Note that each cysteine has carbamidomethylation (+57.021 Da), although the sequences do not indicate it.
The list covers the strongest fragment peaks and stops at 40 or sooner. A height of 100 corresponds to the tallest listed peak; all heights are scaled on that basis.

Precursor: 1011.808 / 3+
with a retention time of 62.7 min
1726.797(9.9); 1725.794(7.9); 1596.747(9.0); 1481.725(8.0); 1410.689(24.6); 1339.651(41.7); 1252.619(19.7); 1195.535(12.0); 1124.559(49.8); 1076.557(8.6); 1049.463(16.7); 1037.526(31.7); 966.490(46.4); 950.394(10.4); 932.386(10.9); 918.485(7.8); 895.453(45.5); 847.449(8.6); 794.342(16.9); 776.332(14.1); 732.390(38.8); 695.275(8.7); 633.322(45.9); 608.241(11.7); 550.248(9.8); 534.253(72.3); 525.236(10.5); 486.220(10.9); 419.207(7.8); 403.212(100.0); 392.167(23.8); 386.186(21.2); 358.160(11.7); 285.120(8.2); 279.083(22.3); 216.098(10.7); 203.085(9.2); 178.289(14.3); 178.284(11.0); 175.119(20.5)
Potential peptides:
1. M(ox)MLTDSVSSVQIEDAASQSAAYVVMPMR [65%]
2. MM(ox)LTDSVSSVQIEDAASQSAAYVVMPMR [30%]
Localization is not certain.
Protein: Beta sliding clamp (dnaN, P0A990)
Location: 338-365
Species: Escherichia coli
Precursor neutral mass: 3032.402 Da
Labelled peaks (best match): y1 +R (175.119); y3 +PM (403.212); y4 +M (534.253); y5 +V (633.322); y6 +V (732.390); y7 +Y (895.453); y8 +A (966.490); y9 +A (1037.526); y10 +S (1124.559); y11 +Q (1252.619); y12 +S (1339.651); y13 +A (1410.689); y14 +A (1481.725); y15 +D (1596.747); y16 +E (1725.794); b2 +M(ox)M (279.083); b3 +L (392.167); b5 +TD (608.241); b6 +S (695.275); b7 +V (794.342); b11 (1195.535); y3-NH3 (386.186); b7-H2O (776.332); b9-H2O (950.394); b10-H2O (1049.463); internal-SQ (216.098); internal-IED (358.160); internal-QIED (486.220); y16 M+1 (1726.797)

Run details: Biological source: Escherichia coli. Experimental condition: run type: fraction series; strain: K12; material: affinity pull-down eluate from cell lysate; genotype: SPA-tagged nusG; treatment: anti-FLAG pull-down, bait NusG; extract: sulfo-SDA crosslinked tryptic peptides, peptide size exclusion fraction; fraction: SEC fraction 06. The proteins underwent trypsin digestion. Source instrument: Orbitrap Fusion Lumos.